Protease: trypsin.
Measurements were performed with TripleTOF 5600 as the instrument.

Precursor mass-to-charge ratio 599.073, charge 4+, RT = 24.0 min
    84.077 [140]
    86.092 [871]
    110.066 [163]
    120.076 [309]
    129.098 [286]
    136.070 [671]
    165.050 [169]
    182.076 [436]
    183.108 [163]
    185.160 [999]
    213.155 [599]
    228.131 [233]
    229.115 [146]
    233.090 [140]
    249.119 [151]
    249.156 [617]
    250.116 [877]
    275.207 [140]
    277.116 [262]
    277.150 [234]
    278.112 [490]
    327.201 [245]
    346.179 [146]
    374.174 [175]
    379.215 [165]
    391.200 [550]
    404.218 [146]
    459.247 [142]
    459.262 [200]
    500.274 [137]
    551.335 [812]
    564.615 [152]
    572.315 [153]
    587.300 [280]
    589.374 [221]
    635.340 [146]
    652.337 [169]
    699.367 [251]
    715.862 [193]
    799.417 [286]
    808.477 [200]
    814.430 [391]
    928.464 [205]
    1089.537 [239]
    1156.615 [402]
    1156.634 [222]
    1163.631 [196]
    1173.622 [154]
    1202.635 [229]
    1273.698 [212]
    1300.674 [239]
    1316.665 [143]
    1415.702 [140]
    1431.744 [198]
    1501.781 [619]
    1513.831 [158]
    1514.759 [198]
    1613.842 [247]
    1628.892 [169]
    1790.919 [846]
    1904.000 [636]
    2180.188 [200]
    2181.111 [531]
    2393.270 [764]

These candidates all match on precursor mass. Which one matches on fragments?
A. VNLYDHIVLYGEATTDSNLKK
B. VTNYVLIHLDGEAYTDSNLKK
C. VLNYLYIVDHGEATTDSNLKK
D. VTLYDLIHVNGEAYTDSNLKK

Which one? C, VLNYLYIVDHGEATTDSNLKK.

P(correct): 0.99
Peak annotations:
y2: 275.207
b3: 327.201
y5: 589.374
y17+++: 635.340
y15++: 814.430
y12: 1300.674
y13: 1415.702
y14: 1514.759
y16: 1790.919
y17: 1904.000
y19: 2181.111
prec: 2393.270